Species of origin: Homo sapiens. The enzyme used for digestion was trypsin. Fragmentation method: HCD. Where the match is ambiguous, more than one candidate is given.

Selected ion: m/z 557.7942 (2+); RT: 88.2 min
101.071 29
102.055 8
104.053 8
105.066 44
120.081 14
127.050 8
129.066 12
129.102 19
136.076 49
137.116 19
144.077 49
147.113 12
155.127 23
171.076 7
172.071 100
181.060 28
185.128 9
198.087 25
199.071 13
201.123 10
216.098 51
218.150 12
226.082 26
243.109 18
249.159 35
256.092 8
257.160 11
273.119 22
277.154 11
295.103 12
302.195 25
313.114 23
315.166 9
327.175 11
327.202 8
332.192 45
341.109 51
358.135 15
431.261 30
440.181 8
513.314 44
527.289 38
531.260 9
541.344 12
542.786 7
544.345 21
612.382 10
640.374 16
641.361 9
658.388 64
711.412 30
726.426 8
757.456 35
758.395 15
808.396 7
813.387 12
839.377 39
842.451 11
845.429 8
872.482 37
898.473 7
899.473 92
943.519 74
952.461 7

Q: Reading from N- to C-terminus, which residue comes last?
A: Lysine (K)

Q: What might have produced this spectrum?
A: (carb)-QADVNLVNAK
Match probability: 99%
Could also be: -

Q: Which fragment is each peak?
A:
172.071 → b1
943.519 → y9
658.388 → y6
341.109 → b3-NH3
144.077 → a1
332.192 → y3
872.482 → y8
757.456 → y7
431.261 → y4
101.071 → immonium Q
226.082 → b2-NH3
544.345 → y5
129.102 → y1-H2O
243.109 → b2
358.135 → b3
147.113 → y1
218.150 → y2
201.123 → y2-NH3
641.361 → y6-NH3
315.166 → y3-NH3
327.202 → int VNL
440.181 → b4-NH3